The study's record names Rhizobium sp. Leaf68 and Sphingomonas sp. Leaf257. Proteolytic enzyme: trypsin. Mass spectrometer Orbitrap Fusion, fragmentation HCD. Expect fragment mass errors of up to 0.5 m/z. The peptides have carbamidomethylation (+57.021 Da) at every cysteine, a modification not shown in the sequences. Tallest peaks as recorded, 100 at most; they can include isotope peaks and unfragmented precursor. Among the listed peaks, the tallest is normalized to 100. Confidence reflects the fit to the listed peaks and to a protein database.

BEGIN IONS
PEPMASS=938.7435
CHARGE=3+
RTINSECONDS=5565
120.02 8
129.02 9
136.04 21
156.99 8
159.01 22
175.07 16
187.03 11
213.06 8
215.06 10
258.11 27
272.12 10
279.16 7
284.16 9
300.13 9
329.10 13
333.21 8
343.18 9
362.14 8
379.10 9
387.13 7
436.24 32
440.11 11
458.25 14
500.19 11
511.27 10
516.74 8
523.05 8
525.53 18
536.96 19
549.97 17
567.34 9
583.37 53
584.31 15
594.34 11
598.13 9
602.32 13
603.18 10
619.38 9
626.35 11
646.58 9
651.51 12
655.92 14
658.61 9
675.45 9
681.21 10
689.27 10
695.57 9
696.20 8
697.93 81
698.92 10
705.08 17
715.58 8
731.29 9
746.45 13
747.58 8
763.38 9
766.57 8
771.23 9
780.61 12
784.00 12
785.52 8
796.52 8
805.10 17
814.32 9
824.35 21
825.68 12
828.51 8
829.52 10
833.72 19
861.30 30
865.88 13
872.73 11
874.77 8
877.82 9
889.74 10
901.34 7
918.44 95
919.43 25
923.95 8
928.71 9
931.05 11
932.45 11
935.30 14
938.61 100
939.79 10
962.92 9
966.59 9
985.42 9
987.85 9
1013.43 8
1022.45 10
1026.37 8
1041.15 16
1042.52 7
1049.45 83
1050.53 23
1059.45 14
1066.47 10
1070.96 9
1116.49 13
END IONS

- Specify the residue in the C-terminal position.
  Arginine [R].

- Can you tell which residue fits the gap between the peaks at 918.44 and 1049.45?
  A gap of 131.01 fits methionine (M), residue mass 131.04.

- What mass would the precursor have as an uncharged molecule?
  In daltons, 2813.209, from (m/z − 1.00728) × 3.

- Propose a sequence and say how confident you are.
  #1 TGTATVNHDYGYDVDGVMGYDFGGFR (prob. 99%)

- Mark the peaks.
  120.02 (imm. F) | 136.04 (imm. Y) | 159.01 (b2) | 175.07 (y1) | 362.14 (y3-NH3) | 379.10 (y3) | 436.24 (y4) | 583.37 (y5) | 584.31 (y5 13C) | 697.93 (b13^2+) | 861.30 (y7) | 877.82 (y16^2+) | 901.34 (y8-NH3) | 918.44 (y8) | 919.43 (y8 13C) | 1042.52 (b10-H2O) | 1049.45 (y9) | 1050.53 (y9 13C) | 1116.49 (b21^2+)

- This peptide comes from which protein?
  Flagellar motor protein MotB (SB4_14330, A0A147INP9, Sphingomonas sanguinis), residues 49 to 74; number of other genes with the same peptide: 1.

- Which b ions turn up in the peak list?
  b2, b13 and b21.